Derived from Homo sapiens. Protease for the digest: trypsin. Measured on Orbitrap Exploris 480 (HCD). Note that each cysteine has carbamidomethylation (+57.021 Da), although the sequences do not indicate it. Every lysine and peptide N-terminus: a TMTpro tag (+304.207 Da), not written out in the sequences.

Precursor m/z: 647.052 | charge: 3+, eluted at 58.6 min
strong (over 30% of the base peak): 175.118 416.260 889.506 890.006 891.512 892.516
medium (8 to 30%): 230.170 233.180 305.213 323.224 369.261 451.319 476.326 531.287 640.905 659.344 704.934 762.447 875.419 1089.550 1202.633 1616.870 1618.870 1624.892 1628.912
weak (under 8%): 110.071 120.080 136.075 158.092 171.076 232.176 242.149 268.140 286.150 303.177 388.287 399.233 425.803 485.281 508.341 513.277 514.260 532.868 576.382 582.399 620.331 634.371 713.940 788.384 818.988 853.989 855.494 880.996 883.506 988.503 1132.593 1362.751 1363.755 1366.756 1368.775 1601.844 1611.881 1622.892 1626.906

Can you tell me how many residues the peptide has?
The peptide is 11 residues long.

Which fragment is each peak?
y1 at 175.118 | y2 at 303.177 | y3 at 416.260 | y4 at 531.287 | y5 at 659.344 | y6 at 788.384 | y7 at 875.419 | y8 at 988.503 | y9 at 1089.550 | y10 at 1202.633 | b1++ at 369.261 | b2++ at 425.803 | b3++ at 476.326 | b4++ at 532.868 | b5++ at 576.382 | b6++ at 640.905 | b7++ at 704.934 | b8++ at 762.447 | b9++ at 818.988 | y1-NH3 at 158.092 | y2-NH3 at 286.150 | y3-NH3 at 399.233 | y4-H2O at 513.277 | y4-NH3 at 514.260 | int IQ at 242.149 | intact tag at 305.213

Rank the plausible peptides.
KLTISEQN[+0.9840]IQR 0.99